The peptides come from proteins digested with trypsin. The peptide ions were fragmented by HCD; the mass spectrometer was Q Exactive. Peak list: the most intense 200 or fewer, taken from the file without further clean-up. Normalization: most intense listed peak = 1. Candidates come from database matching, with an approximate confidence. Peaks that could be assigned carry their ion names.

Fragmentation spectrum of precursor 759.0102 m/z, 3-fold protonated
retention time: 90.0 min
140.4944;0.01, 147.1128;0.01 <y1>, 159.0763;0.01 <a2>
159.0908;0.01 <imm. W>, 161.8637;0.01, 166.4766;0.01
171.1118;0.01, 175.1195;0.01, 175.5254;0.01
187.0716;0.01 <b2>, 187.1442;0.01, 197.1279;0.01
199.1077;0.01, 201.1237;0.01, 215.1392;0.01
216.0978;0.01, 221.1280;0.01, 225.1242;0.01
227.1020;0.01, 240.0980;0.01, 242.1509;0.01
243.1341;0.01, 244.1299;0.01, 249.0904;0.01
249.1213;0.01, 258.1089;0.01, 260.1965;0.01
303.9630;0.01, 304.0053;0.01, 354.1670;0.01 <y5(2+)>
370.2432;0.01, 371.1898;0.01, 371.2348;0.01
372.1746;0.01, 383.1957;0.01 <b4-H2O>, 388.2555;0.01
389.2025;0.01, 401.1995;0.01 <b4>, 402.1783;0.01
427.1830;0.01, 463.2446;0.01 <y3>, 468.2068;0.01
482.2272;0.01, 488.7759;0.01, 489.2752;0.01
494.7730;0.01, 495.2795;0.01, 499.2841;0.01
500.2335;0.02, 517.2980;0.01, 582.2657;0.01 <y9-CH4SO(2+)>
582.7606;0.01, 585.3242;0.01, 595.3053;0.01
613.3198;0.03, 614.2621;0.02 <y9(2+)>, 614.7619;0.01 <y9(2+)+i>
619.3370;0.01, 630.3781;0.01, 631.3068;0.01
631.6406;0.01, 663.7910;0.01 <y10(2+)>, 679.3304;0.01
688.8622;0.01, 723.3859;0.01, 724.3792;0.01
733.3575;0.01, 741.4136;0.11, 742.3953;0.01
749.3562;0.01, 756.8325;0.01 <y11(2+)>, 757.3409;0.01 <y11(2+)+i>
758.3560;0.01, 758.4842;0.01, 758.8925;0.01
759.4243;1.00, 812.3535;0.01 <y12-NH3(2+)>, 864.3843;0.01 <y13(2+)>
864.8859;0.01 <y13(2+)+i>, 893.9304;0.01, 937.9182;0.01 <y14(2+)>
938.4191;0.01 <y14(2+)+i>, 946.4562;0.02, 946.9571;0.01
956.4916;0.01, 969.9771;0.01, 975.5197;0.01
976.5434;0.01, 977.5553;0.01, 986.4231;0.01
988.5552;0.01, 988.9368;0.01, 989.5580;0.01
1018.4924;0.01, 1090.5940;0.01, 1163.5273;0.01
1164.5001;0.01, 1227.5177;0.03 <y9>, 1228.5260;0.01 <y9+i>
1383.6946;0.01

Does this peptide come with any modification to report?
Yes - oxidation on M12 and carbamidomethylation on C16.

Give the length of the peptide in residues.
It has 18 residues.

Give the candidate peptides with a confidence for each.
GEITFSQWVPFM(ox)EEDC(cam)RK
Estimated confidence: secure

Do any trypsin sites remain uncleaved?
1 in total, after R17.

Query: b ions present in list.
b2 and b4.

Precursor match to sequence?
Against the calculated m/z of 759.0101, the error is +0.1 ppm.

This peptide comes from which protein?
Epoxide hydrolase 2 (EPHX2, A0ABI0NXD2), residues 56 to 73.